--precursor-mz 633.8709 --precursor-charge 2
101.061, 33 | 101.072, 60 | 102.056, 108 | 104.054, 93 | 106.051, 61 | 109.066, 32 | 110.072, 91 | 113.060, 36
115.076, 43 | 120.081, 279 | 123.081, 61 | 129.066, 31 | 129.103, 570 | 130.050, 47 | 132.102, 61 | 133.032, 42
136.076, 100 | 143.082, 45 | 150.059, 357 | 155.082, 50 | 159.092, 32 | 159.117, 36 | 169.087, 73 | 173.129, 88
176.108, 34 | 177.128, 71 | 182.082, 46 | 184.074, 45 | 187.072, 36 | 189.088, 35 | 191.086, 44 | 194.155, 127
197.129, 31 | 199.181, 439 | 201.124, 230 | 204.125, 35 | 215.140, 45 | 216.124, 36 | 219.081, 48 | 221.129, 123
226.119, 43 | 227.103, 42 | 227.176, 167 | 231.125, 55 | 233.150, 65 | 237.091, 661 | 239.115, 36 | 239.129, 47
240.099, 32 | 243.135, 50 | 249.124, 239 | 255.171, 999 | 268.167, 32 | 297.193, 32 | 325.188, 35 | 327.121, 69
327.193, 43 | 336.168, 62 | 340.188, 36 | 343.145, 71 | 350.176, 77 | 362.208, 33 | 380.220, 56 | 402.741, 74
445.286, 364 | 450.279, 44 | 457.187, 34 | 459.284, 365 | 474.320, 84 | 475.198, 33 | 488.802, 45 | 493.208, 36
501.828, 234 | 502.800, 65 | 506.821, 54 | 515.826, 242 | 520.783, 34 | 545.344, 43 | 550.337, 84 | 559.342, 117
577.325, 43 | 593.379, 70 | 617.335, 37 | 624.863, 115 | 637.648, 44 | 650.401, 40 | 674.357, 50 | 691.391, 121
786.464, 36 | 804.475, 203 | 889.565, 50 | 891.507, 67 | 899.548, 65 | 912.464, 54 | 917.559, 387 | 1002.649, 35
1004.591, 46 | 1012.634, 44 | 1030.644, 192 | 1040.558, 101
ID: ILKHTGPGILSM
ID confidence: 80%
Could also be: ILKHTGPGLLSM (15%)
I/L variants: identical fragment masses.
Measured neutral mass: 1265.727 Da
Interpreted peaks (first sequence):
104.054 immonium M
110.072 immonium H
150.059 y1
155.082 int GP
173.129 int LS-CO
199.181 a2
201.124 int LS
219.081 y2-H2O
227.176 b2
237.091 y2
239.115 int HT
268.167 int PGI
325.188 int GPGI
350.176 y3
402.741 b8(2+)
450.279 b9-H2O(2+)
459.284 b9(2+)
474.320 b4-H2O
506.821 b10-H2O(2+)
515.826 b10(2+)
520.783 y10(2+)
550.337 b11-H2O(2+)
559.342 b11(2+)
577.325 y11(2+)
593.379 b5
617.335 y6
624.863 precursor-H2O(2+)
650.401 b6
674.357 y7
786.464 b8-H2O
804.475 b8
889.565 a9
899.548 b9-H2O
912.464 y9
917.559 b9
1002.649 a10
1012.634 b10-H2O
1030.644 b10
1040.558 y10

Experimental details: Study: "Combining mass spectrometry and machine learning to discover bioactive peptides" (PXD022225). Source species: Mus musculus. The sample: material: brain; strain: C57BL/KS; genotype: Lepr db/+; health: lean control; time: age 15 weeks. Digestion enzyme: none used. The data were collected using HCD fragmentation.